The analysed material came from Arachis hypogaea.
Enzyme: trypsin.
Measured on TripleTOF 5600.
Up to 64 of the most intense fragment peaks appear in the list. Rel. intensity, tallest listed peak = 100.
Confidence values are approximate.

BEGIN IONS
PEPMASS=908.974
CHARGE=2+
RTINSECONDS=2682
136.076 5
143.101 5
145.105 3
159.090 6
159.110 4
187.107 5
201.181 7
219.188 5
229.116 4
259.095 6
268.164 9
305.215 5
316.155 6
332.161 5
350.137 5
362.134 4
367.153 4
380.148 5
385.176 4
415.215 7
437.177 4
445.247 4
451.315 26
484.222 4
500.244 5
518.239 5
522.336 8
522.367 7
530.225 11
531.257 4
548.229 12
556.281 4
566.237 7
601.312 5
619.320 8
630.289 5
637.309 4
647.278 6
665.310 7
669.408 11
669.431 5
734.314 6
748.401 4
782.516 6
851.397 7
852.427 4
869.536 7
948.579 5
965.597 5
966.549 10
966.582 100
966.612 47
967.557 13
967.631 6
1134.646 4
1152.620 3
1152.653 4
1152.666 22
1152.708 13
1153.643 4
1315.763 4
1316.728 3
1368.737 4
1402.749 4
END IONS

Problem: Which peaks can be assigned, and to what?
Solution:
  451.315 y1
  522.367 y2
  669.431 y3
  782.516 y4
  869.536 y5
  966.582 y6
  1152.666 y7
  1315.763 y8
  1402.749 y9
  187.107 b2
  415.215 b4
  665.310 b6
  851.397 b7
  948.579 y6-H2O
  1134.646 y7-H2O
  268.164 b3-H2O
  484.222 b5-H2O
  647.278 b6-H2O
  159.110 a2
  637.309 a6
  229.116 int. VE
  362.134 int. ESY-H2O
  380.148 int. ESY
  437.177 int. SYW
  445.247 int. PSLF
  136.076 Y immonium
  159.090 W immonium
  305.215 tag ion

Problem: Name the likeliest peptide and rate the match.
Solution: VSVESYWPSLFAK(itraq8)
Match confidence: high, 99%
Alternative assignments: n/a

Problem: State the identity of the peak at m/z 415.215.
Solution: That's b4 at m/z 415.215, in other words the first 4 residues (VSVE), charge 1+.

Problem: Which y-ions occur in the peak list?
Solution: y1, y2, y3, y4, y5, y6, y7, y8 and y9.

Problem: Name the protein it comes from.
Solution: 60S acidic ribosomal protein (Ahy_A06g027731, A0A445CPM4), residues 36 to 48.